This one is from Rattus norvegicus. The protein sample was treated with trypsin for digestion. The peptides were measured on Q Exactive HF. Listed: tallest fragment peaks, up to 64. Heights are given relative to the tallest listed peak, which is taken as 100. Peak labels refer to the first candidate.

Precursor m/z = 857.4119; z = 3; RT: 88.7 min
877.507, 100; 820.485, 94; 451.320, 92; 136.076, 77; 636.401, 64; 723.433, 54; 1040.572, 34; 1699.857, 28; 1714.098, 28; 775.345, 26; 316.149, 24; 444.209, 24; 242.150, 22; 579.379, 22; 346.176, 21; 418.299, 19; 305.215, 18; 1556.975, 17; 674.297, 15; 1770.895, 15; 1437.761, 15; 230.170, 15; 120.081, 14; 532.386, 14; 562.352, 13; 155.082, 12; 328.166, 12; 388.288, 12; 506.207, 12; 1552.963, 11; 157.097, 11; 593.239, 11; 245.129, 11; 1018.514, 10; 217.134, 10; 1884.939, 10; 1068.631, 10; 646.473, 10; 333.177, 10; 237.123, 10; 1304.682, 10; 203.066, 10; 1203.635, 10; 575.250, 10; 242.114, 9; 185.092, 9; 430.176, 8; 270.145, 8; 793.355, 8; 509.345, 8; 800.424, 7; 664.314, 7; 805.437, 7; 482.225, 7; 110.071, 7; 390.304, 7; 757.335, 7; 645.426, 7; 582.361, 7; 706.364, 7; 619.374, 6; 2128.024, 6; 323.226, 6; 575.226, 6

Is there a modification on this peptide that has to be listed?
Yes (carbamidomethylation on C9 and a TMTpro tag on K20).

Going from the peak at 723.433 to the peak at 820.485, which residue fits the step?
A gap of 97.052 fits proline (P), residue mass 97.053.

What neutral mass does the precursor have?
It comes to 2569.214 Da, via (m/z − 1.00728) × 3.

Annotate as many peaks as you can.
mz,ion
451.320,y1
579.379,y2
636.401,y3
723.433,y4
820.485,y5
877.507,y6
1040.572,y7
1203.635,y8
1304.682,y9
203.066,b2
316.149,b3
444.209,b4
575.250,b5
562.352,y2-17
619.374,y3-17
155.082,GP internal
157.097,PS-28 internal
185.092,PS internal
217.134,PF-28 internal
242.114,GPS internal
242.150,IQ internal
245.129,PF internal
328.166,PFT-18 internal
346.176,PFT internal
506.207,PFTC(cam) internal
593.239,PFTC(cam)S internal
120.081,F immonium
136.076,Y immonium
305.215,intact tag

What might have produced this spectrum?
SDIQMPFTC(cam)SVTYYGPSGQK(tmtpro) 99%

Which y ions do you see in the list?
y1, y2, y3, y4, y5, y6, y7, y8 and y9.

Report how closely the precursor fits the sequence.
The theoretical m/z is 857.4124, which gives an error of -0.6 ppm.

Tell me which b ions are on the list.
b2, b3, b4 and b5.

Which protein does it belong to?
CD166 antigen (Alcam, O35112), residues 212 to 231.